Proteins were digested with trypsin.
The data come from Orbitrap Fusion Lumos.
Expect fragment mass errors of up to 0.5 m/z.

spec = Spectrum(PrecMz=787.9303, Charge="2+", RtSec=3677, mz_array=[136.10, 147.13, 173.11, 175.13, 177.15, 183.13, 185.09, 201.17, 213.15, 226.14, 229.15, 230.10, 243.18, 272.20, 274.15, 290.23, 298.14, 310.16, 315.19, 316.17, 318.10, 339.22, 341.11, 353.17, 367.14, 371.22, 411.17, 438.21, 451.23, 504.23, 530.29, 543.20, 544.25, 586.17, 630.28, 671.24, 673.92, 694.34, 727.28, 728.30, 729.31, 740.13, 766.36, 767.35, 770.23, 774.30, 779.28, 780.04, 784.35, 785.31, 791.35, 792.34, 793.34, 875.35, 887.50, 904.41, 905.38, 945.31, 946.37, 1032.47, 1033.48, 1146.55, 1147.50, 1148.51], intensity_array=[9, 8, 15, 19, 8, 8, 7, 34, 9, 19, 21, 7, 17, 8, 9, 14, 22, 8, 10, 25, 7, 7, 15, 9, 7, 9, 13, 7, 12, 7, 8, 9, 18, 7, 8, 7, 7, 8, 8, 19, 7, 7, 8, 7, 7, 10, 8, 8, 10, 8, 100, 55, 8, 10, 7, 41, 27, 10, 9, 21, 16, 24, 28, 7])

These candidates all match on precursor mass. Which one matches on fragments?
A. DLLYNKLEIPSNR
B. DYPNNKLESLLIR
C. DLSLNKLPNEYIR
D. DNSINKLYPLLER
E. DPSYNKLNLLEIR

Option C, DLSLNKLPNEYIR. In terms of matched b and y ions, the counts are 4 for A, 3 for B, 14 for C, 6 for D and 4 for E.

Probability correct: 0.99
Fragment annotation:
* 175.13 = y1
* 451.23 = y3
* 694.34 = y5
* 791.35 = y6
* 904.41 = y7
* 1032.47 = y8
* 1146.55 = y9
* 630.28 = y10++
* 673.92 = y11++
* 229.15 = b2
* 316.17 = b3
* 543.20 = b5
* 671.24 = b6
* 784.35 = b7
* 774.30 = y6-NH3
* 887.50 = y7-NH3
* 298.14 = b3-H2O
* 411.17 = b4-H2O
* 766.36 = b7-H2O
* 201.17 = a2
* 136.10 = imm. Y
* 792.34 = y6 iso1
* 905.38 = y7 iso1
* 1033.48 = y8 iso1